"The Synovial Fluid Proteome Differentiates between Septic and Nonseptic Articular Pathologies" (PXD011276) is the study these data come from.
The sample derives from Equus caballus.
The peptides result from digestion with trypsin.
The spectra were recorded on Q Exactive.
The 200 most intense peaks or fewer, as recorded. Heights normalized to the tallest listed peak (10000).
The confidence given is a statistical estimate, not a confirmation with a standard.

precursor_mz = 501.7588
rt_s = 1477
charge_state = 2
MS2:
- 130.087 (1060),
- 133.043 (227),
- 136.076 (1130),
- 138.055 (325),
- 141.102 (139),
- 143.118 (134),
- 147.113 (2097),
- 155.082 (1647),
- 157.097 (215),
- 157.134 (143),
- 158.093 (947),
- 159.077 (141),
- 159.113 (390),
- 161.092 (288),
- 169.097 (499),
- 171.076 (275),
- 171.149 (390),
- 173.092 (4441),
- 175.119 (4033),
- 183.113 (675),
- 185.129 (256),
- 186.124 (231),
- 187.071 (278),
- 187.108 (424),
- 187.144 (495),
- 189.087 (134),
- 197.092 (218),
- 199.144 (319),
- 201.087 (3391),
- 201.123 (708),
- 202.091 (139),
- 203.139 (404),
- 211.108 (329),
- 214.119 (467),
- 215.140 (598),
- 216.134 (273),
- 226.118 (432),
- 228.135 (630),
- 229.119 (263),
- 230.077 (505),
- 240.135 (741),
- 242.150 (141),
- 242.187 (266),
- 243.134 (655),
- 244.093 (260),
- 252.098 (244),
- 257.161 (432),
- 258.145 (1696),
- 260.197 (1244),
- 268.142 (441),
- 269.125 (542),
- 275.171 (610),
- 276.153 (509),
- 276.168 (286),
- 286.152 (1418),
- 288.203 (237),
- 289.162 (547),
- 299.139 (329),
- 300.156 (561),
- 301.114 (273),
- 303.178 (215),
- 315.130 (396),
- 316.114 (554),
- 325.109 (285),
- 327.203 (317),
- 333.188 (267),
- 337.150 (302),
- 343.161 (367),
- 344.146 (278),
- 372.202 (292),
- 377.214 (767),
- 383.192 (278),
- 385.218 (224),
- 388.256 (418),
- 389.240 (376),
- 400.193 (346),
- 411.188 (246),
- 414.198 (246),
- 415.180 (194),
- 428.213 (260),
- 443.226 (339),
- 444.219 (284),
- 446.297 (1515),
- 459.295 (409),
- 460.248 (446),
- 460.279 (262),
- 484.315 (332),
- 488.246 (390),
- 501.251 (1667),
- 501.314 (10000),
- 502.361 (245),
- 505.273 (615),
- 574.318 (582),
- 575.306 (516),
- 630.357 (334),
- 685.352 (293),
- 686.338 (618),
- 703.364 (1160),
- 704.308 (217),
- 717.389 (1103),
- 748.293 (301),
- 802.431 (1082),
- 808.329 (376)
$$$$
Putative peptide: EAVEIANEK
Confidence: strong
Also possible: none in contention
Modified residues: none
Elemental formula: C42H71N11O17
Calculated monoisotopic mass: 1001.5029 Da
Error: +0.1 ppm
Bonds covered: 5 of 8
From protein: Zinc finger protein basonuclin-1 (BNC1, A0A3Q2HAJ8)
Taxon: Equus caballus
Neutral mass: 1001.503 Da
Annotation:
y1-NH3 130.087
y1 147.113
a2 173.092
b2 201.087
b2 13C 202.091
y2-H2O 258.145
y2 276.153
b3 300.156
internal-ANE 315.130
b4-H2O 411.188
internal-EIAN 428.213
y4-H2O 443.226
y5 574.318
y6-H2O 685.352
y6-NH3 686.338
y6 703.364
y7 802.431